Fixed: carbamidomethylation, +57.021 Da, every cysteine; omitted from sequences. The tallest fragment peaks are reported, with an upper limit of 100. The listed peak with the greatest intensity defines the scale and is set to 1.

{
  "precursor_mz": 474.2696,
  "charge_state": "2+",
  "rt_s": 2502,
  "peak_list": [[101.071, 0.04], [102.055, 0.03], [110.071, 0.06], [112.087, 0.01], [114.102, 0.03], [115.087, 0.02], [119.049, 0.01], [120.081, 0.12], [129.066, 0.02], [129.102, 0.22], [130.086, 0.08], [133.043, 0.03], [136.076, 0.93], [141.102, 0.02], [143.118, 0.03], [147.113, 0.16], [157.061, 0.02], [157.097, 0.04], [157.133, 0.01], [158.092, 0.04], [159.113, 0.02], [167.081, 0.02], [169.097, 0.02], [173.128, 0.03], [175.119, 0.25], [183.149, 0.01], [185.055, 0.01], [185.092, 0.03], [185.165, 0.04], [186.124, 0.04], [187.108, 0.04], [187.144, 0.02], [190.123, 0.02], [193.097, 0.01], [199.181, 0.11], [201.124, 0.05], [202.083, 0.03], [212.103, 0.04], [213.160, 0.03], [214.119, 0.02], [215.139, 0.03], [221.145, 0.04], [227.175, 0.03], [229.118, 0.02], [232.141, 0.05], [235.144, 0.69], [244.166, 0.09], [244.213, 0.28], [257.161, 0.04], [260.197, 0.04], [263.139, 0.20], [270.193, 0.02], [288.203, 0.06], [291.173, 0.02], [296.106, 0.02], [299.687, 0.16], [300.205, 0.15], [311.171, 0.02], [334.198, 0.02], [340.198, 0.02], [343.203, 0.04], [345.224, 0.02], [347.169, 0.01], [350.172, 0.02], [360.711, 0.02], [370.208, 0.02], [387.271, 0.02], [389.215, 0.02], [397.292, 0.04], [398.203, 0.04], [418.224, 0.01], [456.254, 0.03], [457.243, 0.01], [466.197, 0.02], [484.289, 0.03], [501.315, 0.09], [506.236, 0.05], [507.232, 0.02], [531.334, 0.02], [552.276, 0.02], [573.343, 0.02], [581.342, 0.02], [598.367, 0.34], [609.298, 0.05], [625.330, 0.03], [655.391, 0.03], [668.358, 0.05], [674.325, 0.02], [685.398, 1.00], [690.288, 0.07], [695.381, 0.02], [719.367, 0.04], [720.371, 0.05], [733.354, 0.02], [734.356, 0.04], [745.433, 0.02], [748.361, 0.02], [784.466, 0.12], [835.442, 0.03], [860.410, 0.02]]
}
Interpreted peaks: 175.12 y1, 288.20 y2, 387.27 y3, 501.32 y4, 598.37 y5, 299.69 y5++, 685.40 y6, 343.20 y6++, 784.47 y7, 263.14 b2, 350.17 b3, 158.09 y1-NH3, 270.19 y2-H2O, 484.29 y4-NH3, 581.34 y5-NH3, 291.17 y5-NH3++, 334.20 y6-H2O++, 235.14 a2, 157.10 internal SP-CO, 159.11 internal VS-CO, 167.08 internal SP-H2O, 169.10 internal VS-H2O, 185.09 internal SP, 185.17 internal VI-CO, 186.12 internal NV-CO, 187.11 internal VS, 212.10 internal PN, 213.16 internal VI, 214.12 internal NV, 311.17 internal PNV, 398.20 internal VSPN, 112.09 imm. R-NH3, 136.08 imm. Y
Putative peptide: YVSPNVIR (99%)
Mods: none | Formula: C43H70N12O12 | Theoretical neutral mass: 946.5236 Da | Mass error: +1.1 ppm | Bonds covered: 7 of 7 | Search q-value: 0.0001

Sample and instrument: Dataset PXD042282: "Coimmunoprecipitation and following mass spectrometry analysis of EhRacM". The sample originates from Entamoeba histolytica HM-1:IMSS. Enzyme: trypsin. Instrument used: Orbitrap Fusion Lumos.